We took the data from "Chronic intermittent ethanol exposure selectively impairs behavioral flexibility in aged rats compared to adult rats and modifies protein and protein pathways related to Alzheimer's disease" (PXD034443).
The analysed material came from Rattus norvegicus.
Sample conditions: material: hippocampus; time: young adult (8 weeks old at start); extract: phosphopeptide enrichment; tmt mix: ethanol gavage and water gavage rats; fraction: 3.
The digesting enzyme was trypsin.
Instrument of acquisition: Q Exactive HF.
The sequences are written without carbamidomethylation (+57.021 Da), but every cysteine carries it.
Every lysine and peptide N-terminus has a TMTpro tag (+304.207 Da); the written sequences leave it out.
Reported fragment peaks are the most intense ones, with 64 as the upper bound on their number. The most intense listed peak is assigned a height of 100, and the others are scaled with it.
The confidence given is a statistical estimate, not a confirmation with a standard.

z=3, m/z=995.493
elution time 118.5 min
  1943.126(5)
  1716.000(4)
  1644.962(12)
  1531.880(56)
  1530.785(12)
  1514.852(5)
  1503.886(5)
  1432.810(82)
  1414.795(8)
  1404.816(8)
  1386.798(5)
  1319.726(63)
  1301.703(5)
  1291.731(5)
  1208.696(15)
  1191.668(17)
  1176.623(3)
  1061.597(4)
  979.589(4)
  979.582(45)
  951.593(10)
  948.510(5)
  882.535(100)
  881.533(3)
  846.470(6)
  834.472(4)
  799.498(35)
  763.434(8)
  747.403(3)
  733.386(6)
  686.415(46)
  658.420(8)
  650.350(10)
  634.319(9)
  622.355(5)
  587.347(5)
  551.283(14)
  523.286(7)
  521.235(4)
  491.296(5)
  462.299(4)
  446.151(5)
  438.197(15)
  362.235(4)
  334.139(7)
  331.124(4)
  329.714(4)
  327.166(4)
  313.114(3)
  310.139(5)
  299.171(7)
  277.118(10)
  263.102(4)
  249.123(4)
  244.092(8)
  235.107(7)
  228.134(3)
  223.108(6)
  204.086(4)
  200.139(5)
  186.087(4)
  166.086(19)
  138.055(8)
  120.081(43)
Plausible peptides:
1. GQPVLT(+79.97)PPDQLVIANIDQSDFEGF 0.99
Calculated mass: 2983.4541 Da
Explained intensity: 76%
Bonds covered: 7 of 23
From protein: Protein kinase C alpha type (Prkca, P05696)
Assigned peaks: y_1+ (166.086) | y_2+ (223.108) | b_1+ (362.235) | b_3+ (587.347) | b_4+ (686.415) | b_5+ (799.498) | b_11+ (1530.785) | y_3-H2O+ (334.139) | b_6-H3PO4+ (882.535) | b_7-H3PO4+ (979.589) | b_9-H3PO4+ (1191.668) | b_10-H3PO4+ (1319.726) | b_11-H3PO4+ (1432.810) | b_12-H3PO4+ (1531.880) | b_13-H3PO4+ (1644.962) | b_14-H3PO4+ (1716.000) | b_16-H3PO4+ (1943.126) | a_2+ (462.299) | a_4+ (658.420) | internal-AN (186.087) | internal-NI-CO (200.139) | internal-NI (228.134) | internal-DF-CO (235.107) | internal-DQ (244.092) | internal-FE-CO (249.123) | internal-DF (263.102) | internal-FE (277.118) | internal-IAN (299.171) | internal-PPD (310.139) | internal-DQS-H2O (313.114) | internal-DQS (331.124) | internal-PPDQ (438.197) | internal-DQSD (446.151) | internal-PPDQL (551.283) | internal-PPDQLV (650.350) | Imm-F (120.081)